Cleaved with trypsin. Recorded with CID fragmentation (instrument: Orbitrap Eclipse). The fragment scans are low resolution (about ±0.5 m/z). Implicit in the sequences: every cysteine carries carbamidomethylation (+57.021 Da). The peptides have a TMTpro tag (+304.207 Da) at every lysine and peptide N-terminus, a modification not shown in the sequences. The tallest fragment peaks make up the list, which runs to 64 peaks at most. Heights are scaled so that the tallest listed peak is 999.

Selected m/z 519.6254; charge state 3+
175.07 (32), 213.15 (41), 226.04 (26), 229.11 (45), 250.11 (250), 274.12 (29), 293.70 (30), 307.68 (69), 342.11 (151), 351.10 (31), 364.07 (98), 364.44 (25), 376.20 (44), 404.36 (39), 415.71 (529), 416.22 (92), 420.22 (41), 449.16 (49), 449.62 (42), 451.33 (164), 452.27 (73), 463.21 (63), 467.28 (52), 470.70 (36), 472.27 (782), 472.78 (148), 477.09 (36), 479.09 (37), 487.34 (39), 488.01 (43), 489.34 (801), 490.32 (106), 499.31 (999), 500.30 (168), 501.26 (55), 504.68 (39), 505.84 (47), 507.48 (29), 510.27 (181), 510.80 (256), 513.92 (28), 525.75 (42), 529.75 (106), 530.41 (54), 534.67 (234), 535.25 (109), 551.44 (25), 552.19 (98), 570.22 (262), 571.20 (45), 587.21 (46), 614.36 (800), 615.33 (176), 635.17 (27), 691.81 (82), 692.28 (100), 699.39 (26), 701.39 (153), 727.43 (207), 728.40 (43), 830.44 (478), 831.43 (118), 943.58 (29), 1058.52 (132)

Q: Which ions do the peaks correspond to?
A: 175.07 = y1 +R; 274.12 = y2 +V; 499.31 = y4 +PQ; 250.11 = y4^2; 614.36 = y5 +D; 307.68 = y5^2; 727.43 = y6 +L; 364.07 = y6^2; 534.67 = y9^2 +PDE; 376.20 = b1 +A; 489.34 = b2 +L; 701.39 = b4 +PD; 830.44 = b5 +E; 415.71 = b5^2; 943.58 = b6 +L; 472.27 = b6^2; 1058.52 = b7 +D; 529.75 = b7^2; 692.28 = b10^2 +PQV; 490.32 = b2 iso1; 500.30 = y4 iso1; 615.33 = y5 iso1; 728.40 = y6 iso1; 831.43 = b5 iso1

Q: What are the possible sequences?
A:
1. ALPDELDPQVR (secure, 99%)

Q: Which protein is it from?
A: HTH cro/C1-type domain-containing protein (KY5_4912, A0A291QDP2), residues 6 to 16.

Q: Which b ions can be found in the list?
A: b1, b2, b4, b5, b6, b7 and b10.